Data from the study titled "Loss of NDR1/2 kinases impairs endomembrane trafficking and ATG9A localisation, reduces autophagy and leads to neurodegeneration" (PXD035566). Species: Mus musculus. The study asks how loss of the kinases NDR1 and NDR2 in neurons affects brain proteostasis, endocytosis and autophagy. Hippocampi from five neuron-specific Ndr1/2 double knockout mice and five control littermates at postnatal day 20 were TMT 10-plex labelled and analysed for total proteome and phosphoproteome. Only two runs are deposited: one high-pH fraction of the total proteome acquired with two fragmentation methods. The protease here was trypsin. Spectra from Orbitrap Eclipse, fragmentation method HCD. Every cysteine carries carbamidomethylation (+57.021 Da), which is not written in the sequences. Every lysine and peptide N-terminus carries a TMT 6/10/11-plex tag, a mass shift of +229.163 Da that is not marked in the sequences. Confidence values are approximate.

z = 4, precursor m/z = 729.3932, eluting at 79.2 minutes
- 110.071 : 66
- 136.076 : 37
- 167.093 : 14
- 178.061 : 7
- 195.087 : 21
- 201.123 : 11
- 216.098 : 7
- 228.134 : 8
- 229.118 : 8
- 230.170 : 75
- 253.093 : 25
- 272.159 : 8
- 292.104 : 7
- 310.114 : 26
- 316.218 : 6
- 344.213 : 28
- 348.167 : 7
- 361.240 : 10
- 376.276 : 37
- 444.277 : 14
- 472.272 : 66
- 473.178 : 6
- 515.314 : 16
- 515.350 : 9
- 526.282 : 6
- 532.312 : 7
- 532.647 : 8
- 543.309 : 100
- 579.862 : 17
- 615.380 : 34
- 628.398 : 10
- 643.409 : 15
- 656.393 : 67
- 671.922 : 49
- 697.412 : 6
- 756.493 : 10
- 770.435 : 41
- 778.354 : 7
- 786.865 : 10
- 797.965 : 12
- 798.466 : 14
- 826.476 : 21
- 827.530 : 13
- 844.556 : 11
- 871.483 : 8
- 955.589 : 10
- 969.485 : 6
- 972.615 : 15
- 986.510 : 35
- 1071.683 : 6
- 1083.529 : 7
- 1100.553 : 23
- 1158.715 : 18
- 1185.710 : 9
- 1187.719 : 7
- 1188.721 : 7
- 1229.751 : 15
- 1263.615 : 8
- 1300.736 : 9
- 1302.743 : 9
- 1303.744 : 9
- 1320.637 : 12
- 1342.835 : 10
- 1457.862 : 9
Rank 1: NQALNTDNYGHDLASVQALQRK - 0.99
Calculated mass: 2913.5463 Da; Intensity explained: 93%; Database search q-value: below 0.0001; Protein's organism: Mus musculus; Order not shown by the fragments: A18-R21
Assigned peaks: 543.309 b3; 230.170 cleaved tag; 656.393 b4; 472.272 b2; 110.071 H immonium; 671.922 y10^2+; 770.435 b5; 136.076 Y immonium; 376.276 y1; 986.510 b7; 615.380 y9^2+; 344.213 b1; 310.114 internal GHD; 253.093 internal HD; 1100.553 b8; 826.476 y13^2+; 195.087 internal GH; 1158.715 y8; 579.862 y8^2+; 515.314 a3; 972.615 y6; 1229.751 y9; 643.409 y3-NH3; 798.466 y12^2+ M+1; 444.277 a2; 167.093 internal GH-CO; 827.530 y5-NH3; 797.965 y12^2+; 1320.637 b10; 201.123 internal DL-CO; 844.556 y5; 628.398 a4; 955.589 y6-NH3; 756.493 y4-NH3; 786.865 b12^2+; 1342.835 y10; 1457.862 y11; 515.350 y2-NH3; 532.647 y12^3+ M+1; 229.118 internal DL; 228.134 internal LN; 871.483 b6; 272.159 internal LAS; 1263.615 b9; 216.098 internal NT; 778.354 b12-NH3^2+; 532.312 y12^3+; 1083.529 b8-NH3; 473.178 internal YGHD; 969.485 b7-NH3; 316.218 a1; 1071.683 y7; 526.282 b3-NH3